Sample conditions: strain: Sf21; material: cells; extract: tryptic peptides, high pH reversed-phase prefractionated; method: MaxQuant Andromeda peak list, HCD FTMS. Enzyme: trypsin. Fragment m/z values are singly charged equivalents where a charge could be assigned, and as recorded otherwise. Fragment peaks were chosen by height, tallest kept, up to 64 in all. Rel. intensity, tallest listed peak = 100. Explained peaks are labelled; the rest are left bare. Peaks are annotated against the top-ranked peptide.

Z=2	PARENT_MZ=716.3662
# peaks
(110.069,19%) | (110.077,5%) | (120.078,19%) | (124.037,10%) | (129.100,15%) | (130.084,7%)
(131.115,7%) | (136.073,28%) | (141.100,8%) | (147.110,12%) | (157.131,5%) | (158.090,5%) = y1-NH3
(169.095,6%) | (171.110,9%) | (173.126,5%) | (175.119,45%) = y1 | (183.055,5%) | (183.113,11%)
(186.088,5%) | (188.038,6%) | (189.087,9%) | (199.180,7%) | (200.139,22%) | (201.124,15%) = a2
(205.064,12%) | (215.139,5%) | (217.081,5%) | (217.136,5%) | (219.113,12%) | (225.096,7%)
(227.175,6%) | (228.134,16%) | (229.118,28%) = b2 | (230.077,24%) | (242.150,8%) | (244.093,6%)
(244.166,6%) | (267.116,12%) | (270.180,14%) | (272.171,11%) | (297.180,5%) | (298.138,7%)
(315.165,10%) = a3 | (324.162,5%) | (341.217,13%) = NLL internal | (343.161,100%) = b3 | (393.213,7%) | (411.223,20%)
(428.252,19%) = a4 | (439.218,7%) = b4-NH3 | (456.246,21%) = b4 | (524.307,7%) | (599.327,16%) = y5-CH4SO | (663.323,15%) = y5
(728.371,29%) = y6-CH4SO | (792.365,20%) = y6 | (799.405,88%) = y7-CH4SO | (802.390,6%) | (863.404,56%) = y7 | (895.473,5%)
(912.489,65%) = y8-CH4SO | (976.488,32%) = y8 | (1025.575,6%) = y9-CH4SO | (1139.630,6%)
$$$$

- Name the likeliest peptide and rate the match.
  IDNLLAENNM[Oxidation]LR
Confidence: very high, 99%